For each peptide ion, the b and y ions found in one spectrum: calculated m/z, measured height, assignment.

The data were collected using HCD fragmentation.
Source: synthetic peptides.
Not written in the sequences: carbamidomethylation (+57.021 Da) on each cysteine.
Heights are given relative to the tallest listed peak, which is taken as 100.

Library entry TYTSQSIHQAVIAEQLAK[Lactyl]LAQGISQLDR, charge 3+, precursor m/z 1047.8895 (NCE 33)
175.119 39 y1
265.118 9 b2
290.146 12 y2
403.230 14 y3
531.289 11 y4
559.267 10 b10²⁺
608.801 16 b11²⁺
618.321 44 y5
665.344 10 b12²⁺
700.862 7 b13²⁺
731.405 13 y6
765.383 8 b14²⁺
788.426 68 y7
829.413 6 b15²⁺
885.955 5 b16²⁺
916.485 46 y8
918.432 7 b8
921.473 4 b17²⁺
987.522 100 y9
1046.490 11 b9
1100.606 60 y10
1117.527 26 b10
1216.596 45 b11
1300.722 32 y11
1329.680 31 b12
1371.759 35 y12
1400.717 13 b13
1484.843 8 y13
1529.759 13 b14
1657.818 7 b15
1770.902 3 b16
1841.939 8 b17

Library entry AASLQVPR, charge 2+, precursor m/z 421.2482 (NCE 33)
143.081 17 b2
175.119 24 y1
250.153 7 y4²⁺
272.172 3 y2
343.198 13 b4
371.240 5 y3
499.299 100 y4

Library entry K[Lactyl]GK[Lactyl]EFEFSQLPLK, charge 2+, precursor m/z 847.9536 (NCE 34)
147.113 30 y1
258.145 33 b2
260.197 15 y2
357.250 100 y3
458.261 84 b3
470.334 28 y4
587.304 17 b4
598.392 7 y5
685.424 23 y6
734.372 9 b5
832.493 28 y7
863.415 9 b6
961.535 23 y8
1010.483 5 b7
1097.515 81 b8
1108.604 44 y9
1237.646 33 y10
1437.762 8 y11
1494.784 21 y12

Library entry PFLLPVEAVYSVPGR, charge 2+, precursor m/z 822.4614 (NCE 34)
175.119 3 y1
232.140 1 y2
245.128 60 b2
329.193 8 y3
358.213 56 b3
428.262 2 y4
471.297 5 b4
515.294 3 y5
568.349 1 b5
587.317 1 y11²⁺
643.859 1 y12²⁺
678.357 6 y6
777.425 4 y7
796.460 1 b7
848.462 9 y8
867.497 1 b8
977.505 7 y9
1076.573 4 y10
1129.629 1 b10
1173.626 100 y11
1286.710 11 y12
1399.794 7 y13
1546.863 1 y14

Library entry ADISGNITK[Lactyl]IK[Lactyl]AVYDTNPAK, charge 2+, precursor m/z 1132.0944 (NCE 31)
147.113 56 y1
187.071 21 b2
218.150 23 y2
300.155 13 b3
315.203 29 y3
387.187 48 b4
444.209 11 b5
530.293 78 y5
558.252 32 b6
645.320 25 y6
671.336 37 b7
808.384 58 y7
867.451 11 b15²⁺
907.452 14 y8
939.004 6 y16²⁺
972.500 20 b9
978.489 49 y9
1023.523 10 b18²⁺
1178.605 100 y10
1285.700 2 b11
1291.689 31 y11
1491.805 9 y12
1592.853 28 y13
1733.896 23 b15

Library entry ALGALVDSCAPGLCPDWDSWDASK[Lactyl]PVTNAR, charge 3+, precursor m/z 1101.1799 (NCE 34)
175.119 16 y1
242.150 12 b3
246.156 6 y2
313.187 9 b4
360.199 4 y3
426.271 9 b5
461.247 17 y4
525.340 8 b6
657.368 100 y6
857.484 11 y7
944.516 29 y8
1015.553 21 y9
1130.580 25 y10
1316.659 7 y11
1403.691 8 y12
1438.634 10 y25²⁺
1518.718 9 y13

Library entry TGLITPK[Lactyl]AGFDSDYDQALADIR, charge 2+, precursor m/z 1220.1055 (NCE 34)
159.076 10 b2
175.119 21 y1
272.160 48 b3
288.203 100 y2
385.245 7 b4
403.230 7 y3
474.267 10 y4
486.292 8 b5
587.351 5 y5
658.388 7 y6
688.341 8 b13²⁺
786.447 35 y7
901.474 6 y8
977.463 12 y17²⁺
1064.537 22 y9
1179.564 4 y10
1266.596 28 y11
1381.623 12 y12
1528.691 7 y13
1585.713 26 y14
1656.750 24 y15
1953.919 18 y17

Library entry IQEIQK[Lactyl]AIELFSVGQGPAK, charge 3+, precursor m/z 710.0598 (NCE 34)
147.113 24 y1
218.150 6 y2
242.150 30 b2
315.203 32 y3
371.193 34 b3
372.224 65 y4
406.729 45 b6²⁺
442.248 15 b7²⁺
445.740 3 y9²⁺
484.277 15 b4
498.790 6 b8²⁺
500.283 6 y5
557.304 100 y6
612.335 16 b5
656.373 43 y7
743.405 99 y8
812.451 28 b6
883.488 64 b7
890.473 82 y9
991.533 5 b18²⁺
996.572 18 b8
1003.557 30 y10
1125.615 21 b9
1132.600 33 y11
1245.684 11 y12
1316.721 4 y13

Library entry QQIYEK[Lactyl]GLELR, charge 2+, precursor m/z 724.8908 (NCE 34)
175.119 23 y1
257.124 21 b2
288.203 31 y2
370.208 7 b3
394.237 3 y6²⁺
417.246 12 y3
460.230 1 b7²⁺
530.330 5 y4
540.290 2 y8²⁺
587.351 48 y5
787.467 50 y6
916.510 48 y7
1079.573 100 y8
1161.579 1 b9
1192.657 61 y9
1274.663 1 b10
1320.716 3 y10

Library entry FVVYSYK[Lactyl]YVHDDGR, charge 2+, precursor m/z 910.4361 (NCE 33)
175.119 76 y1
232.140 43 y2
247.144 100 b2
346.213 19 b3
347.167 19 y3
599.253 30 y5
698.322 16 y6
861.385 47 y7
1061.501 31 y8
1224.564 38 y9
1311.596 44 y10
1474.660 32 y11
1573.728 21 y12

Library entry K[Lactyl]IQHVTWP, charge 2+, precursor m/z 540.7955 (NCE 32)
116.071 100 y1
290.166 1 b4²⁺
302.150 11 y2
314.207 3 b2
320.166 3 y5²⁺
339.700 2 b5²⁺
390.224 6 b6²⁺
442.266 5 b3
483.264 2 b7²⁺
502.266 1 y4
579.325 14 b4
639.325 1 y5
678.393 13 b5
779.441 28 b6
880.468 1 y7
965.520 9 b7

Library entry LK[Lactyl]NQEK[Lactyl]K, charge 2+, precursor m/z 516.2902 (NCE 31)
147.113 21 y1
302.669 1 y4²⁺
314.207 40 b2
347.229 29 y2
359.690 1 y5²⁺
428.250 6 b3
459.748 21 y6²⁺
476.271 11 y3
556.309 2 b4
604.330 12 y4
685.352 5 b5
718.373 100 y5
885.468 1 b6
918.489 32 y6

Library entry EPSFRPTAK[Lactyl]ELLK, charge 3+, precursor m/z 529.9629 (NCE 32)
147.113 40 y1
187.144 3 y3²⁺
227.103 2 b2
260.197 18 y2
309.156 1 b5²⁺
351.723 8 y5²⁺
373.281 9 y3
408.206 14 b7²⁺
437.766 1 y7²⁺
486.292 14 y8²⁺
502.324 19 y4
543.783 2 b9²⁺
564.343 31 y9²⁺
617.304 1 b5
637.877 27 y10²⁺
681.393 100 y11²⁺
702.440 15 y5
729.919 1 y12²⁺
773.477 13 y6
815.405 6 b7
874.524 6 y7
971.577 12 y8
1215.600 1 b10

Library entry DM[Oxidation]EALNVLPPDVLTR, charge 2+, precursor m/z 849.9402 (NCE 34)
175.119 12 y1
263.070 15 b2
276.167 2 y2
389.251 4 y3
392.112 21 b3
463.149 23 b4
488.319 16 y4
576.233 7 b5
603.346 4 y5
690.276 3 b6
700.399 5 y6
789.345 9 b7
797.452 100 y7
902.429 2 b8
910.536 46 y8
1009.604 15 y9
1123.647 27 y10
1236.731 13 y11
1307.768 4 y12
1436.811 3 y13